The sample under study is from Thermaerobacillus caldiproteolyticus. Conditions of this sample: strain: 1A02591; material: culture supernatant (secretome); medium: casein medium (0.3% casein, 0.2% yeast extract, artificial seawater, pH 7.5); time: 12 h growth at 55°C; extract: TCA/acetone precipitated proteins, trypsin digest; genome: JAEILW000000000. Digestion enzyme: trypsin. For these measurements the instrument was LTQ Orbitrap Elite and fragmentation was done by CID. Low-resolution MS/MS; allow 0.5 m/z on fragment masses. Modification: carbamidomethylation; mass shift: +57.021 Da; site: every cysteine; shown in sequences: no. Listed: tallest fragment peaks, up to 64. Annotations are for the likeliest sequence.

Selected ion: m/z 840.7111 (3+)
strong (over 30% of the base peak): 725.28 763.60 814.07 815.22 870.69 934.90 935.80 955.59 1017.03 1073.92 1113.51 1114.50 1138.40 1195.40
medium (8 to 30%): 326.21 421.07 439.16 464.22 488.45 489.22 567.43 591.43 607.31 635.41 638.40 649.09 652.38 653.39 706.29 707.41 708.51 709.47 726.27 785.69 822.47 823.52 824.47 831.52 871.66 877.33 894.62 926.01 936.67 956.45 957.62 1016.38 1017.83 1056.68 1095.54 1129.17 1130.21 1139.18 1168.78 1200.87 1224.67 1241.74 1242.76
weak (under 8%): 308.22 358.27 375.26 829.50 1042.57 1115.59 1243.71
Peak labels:
- 1073.92: y_19²⁺
- 814.07: y_15²⁺
- 870.69: y_16²⁺
- 1138.40: y_20²⁺
- 1195.40: y_21²⁺
- 934.90: y_17²⁺
- 763.60: y_14²⁺
- 1016.38: y_18²⁺
- 1129.17: y_20-H2O²⁺
- 649.09: y_12²⁺
- 652.38: b_5
- 1168.78: y_10
- 1224.67: b_10
- 591.43: y_5
- 706.29: y_13²⁺
- 877.33: b_7-NH3
- 358.27: b_3-NH3
- 375.26: b_3
Candidate sequences:
1) MNENYEITNDGAATYELSNDKK (99%)
PTMs: none
Chemical formula: C105H162N28O42S
Precursor error: -0.3 ppm
Share of listed intensity explained: 41%
Cleavages seen: 12 of 21
Protein: Peptide/nickel transport system substrate-binding protein (HNR31_003217, A0A7W0C114)
Residues: 103-124
Order taken from the database: G11-A12, A13-L17, S18-K22